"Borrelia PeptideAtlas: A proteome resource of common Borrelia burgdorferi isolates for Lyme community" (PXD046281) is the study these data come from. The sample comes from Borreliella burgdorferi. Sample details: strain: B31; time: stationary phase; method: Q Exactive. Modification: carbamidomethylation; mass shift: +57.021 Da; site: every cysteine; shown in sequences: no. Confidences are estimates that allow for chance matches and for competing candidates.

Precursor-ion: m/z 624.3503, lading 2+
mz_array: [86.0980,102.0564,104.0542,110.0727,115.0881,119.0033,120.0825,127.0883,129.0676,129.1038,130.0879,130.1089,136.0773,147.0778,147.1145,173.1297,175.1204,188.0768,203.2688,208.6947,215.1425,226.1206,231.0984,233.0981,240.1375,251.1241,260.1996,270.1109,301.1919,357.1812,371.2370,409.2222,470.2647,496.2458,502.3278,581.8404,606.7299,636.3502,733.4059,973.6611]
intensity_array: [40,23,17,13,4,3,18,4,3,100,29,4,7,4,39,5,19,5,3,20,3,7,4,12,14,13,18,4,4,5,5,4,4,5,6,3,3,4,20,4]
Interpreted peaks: -
Peptide: not identified
Measured neutral mass: 1246.686 Da